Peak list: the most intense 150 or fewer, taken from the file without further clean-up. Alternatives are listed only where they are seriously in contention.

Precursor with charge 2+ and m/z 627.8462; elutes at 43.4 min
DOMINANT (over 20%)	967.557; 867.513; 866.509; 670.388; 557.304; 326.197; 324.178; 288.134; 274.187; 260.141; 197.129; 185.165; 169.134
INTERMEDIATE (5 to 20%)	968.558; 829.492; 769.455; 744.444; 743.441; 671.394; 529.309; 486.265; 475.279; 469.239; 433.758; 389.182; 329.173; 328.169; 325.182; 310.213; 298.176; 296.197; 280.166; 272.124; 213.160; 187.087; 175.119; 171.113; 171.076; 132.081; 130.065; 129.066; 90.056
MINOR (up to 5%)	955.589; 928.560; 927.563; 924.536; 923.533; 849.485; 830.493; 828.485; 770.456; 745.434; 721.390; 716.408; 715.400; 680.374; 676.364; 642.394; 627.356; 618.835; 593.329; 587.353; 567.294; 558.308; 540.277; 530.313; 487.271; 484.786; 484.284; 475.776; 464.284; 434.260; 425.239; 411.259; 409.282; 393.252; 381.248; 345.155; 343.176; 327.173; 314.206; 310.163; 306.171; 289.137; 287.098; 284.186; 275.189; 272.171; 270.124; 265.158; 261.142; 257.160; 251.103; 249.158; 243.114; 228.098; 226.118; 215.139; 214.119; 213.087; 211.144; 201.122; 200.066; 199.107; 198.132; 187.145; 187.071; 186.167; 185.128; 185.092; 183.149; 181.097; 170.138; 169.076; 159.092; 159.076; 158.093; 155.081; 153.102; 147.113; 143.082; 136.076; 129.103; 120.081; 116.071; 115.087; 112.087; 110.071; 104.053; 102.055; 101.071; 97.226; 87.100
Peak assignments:
866.509  y8+
274.187  y2+
288.134  b2+
260.141  a2+
670.388  y6+
967.557  y9+
557.304  y5+
169.134  int PV-CO
867.513  y8+ 13C
197.129  int PV
185.165  int VI-CO
769.455  y7+
433.758  y8++
486.265  y4+
175.119  y1+
280.166  int TPV-H2O
389.182  b3+
213.160  int VI
475.279  y9-H2O++
671.394  y6+ 13C
968.558  y9+ 13C
298.176  int TPV
310.213  int PVI
171.113  int TP-CO
469.239  y4-NH3+
199.107  int TP
213.087  int PD
275.189  y2+ 13C
289.137  b2+ 13C
381.248  int PVIA
181.097  int TP-H2O
484.284  y9++
159.092  imm. W
434.260  y8++ 13C
558.308  y5+ 13C
770.456  y7+ 13C
411.259  int TPVI
475.776  y9-H2O++ 13C
540.277  y5-NH3+
270.124  b2-H2O+
185.128  int IA
593.329  int PVIAPD
185.092  int PD-CO
261.142  a2+ 13C
484.786  y9++ 13C
186.167  int VI-CO 13C
257.160  y2-NH3+
487.271  y4+ 13C
567.294  b5-H2O+
680.374  b6-H2O+
849.485  y8-NH3+
618.835  parent-H2O++
170.138  int PV-CO 13C
198.132  int PV 13C
112.087  imm. R-NH3
158.093  y1-NH3+
Match: TWTPVIAPDVR
Probability correct: 0.99
PTMs: none
Calculated mass: 1253.6768 Da
Precursor mass error: +0.8 ppm
Explained intensity: 64%
Cleavages seen: 8 of 10
Protein's organism: Myxococcus xanthus
Neutral mass: 1253.678 Da
Stretches of unproven order: T1-W2, P8-D9

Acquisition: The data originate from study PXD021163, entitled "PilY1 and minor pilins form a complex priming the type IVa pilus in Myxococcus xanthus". The material is from Myxococcus xanthus DK 1622. Recorded for this sample: strain: DK1622 derivative. Proteins were cut into peptides with trypsin. Recorded on Q Exactive.